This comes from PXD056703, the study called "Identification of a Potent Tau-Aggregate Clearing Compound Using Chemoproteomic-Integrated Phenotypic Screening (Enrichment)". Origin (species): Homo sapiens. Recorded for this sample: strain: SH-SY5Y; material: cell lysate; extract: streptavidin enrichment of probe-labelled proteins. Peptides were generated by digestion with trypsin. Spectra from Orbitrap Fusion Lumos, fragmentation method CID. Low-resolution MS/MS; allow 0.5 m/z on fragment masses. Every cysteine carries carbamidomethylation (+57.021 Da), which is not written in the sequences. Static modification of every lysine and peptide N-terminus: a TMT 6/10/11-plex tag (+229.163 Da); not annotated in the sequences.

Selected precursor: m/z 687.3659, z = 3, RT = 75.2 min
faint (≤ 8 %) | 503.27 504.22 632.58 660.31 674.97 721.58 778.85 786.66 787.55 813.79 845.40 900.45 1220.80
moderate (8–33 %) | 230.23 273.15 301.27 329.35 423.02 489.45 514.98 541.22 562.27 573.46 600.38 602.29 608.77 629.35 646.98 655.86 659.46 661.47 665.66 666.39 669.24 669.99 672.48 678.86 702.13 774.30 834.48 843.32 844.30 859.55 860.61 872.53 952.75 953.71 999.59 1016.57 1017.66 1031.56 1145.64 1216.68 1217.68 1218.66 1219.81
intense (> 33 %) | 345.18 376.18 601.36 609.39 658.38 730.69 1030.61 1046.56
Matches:
1. GVQDSGGSEVAWGPQK (high)
PTMs: only the fixed ones
Molecular formula: C84[13C]8H144N22[15N]2O29
Error: +0.9 ppm
Explained intensity: 41%
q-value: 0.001
Taxon: Homo sapiens
Residues whose order the peaks leave open: G1-Q3, S5-E9
Fragment assignments:
ion	m/z
y(3)^2	301.27
y(1)	376.18
y(5)^2	423.02
b(9)-H2O^2	514.98
b(10)^2	573.46
y(3)	601.36
b(11)^2	608.77
b(4)	629.35
y(4)	658.38
y(4)+i	659.46
b(12)^2	702.13
b(13)-H2O^2	721.58
b(13)^2	730.69
y(13)^2	774.30
b(14)^2	778.85
b(15)^2	843.32
y(5)	844.30
y(5)+i	845.40
b(8)-NH3	900.45
b(9)	1046.56
b(10)	1145.64
b(11)	1216.68